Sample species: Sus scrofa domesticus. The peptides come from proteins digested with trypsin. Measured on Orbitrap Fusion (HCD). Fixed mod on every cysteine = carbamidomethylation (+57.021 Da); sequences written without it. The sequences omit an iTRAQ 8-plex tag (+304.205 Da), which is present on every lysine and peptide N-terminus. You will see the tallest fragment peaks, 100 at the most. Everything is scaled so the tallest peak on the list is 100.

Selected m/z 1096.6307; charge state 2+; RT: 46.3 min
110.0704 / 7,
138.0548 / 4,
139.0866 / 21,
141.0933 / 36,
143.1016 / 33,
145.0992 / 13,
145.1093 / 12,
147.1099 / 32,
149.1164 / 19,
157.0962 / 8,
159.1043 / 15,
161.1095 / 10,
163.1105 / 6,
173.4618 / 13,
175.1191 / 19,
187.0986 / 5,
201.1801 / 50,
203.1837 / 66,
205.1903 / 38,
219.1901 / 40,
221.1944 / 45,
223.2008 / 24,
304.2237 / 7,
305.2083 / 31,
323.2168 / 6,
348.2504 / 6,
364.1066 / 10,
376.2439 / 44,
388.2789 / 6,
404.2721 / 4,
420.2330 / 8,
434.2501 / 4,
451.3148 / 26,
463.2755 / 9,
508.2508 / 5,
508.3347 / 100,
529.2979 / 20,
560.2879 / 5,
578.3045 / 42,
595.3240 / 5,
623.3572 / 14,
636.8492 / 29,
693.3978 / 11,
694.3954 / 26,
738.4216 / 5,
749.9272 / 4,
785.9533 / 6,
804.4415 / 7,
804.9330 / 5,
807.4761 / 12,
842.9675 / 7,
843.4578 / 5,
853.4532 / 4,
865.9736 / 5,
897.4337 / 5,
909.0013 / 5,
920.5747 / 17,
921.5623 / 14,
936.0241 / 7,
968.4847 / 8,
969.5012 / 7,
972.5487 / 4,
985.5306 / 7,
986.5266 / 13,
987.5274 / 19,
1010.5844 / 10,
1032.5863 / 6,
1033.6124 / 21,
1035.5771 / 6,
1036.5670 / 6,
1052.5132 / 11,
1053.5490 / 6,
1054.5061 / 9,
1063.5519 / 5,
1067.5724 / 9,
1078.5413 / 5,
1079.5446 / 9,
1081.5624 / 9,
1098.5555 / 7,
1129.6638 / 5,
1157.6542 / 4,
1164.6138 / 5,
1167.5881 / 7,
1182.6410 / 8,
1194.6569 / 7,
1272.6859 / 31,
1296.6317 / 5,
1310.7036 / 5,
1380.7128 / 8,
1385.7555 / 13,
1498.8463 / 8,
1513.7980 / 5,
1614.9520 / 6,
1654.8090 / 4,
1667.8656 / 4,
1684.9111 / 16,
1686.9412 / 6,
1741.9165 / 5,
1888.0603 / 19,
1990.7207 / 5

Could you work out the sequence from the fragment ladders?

Precursor at m/z 1096.6307 and 2+, hence neutral mass 2191.247 Da.

y series from the C-terminal end, starting value H2O + H+ (19.018):
y1 451.3148: +432.2970 = K(+304.21)
y2 508.3347: +57.0199 = G
y3 623.3572: +115.0225 = D
y4 694.3954: +71.0382 = A
y5 807.4761: +113.0807 = L/I
y6 920.5747: +113.0986 = L/I
y? 1614.9520: +694.3773 = an unassigned stretch
Step from the final y ion to the whole peptide (MH+): 577.30 = a gap consistent with C(+57.02) + L/I, or S + W, after taking off the terminal +304.21

b series (read from the N-terminus; start 1.007, a proton):
b1 376.2439: +375.2366 = A with the terminal +304.21
b2 463.2755: +87.0316 = S
b3 578.3045: +115.0290 = D
b5 1157.6542: +579.3497 = a gap consistent with F + K(+304.21), or K(+304.21) + M(+15.99)
b6 1272.6859: +115.0317 = D
b7 1385.7555: +113.0696 = L/I
b8 1498.8463: +113.0908 = L/I
b? 1684.9111: +186.0648 = a gap consistent with W, or A + D, or E + G
b? 1741.9165: +57.0054 = G
Spacing between the final b ion and MH+ minus water: 432.33 = K(+304.21)

Putting the steps together: ASD[gap 579.3497]DLLADGK. This is not a full sequence. Leu and Ile weigh the same, so both are written L.

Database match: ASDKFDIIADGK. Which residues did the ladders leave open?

579.3497 = K[iTRAQ8plex]F (calculated 579.369)
Total: 2191.262 Da calculated, 2191.247 Da from the precursor.

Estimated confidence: confident
Identified fragments:
451.31: y1
508.33: y2
623.36: y3
694.40: y4
807.48: y5
920.57: y6
1035.58: y7
1182.64: y8
1614.95: y9
909.00: y11(2+)
376.24: b1
463.28: b2
578.30: b3
1010.58: b4
1157.65: b5
1272.69: b6
636.85: b6(2+)
1385.76: b7
693.40: b7(2+)
1498.85: b8
749.93: b8(2+)
1684.91: b10
842.97: b10(2+)
1741.92: b11
560.29: b3-H2O
1667.87: b10-NH3
348.25: a1
1129.66: a5
305.21: whole tag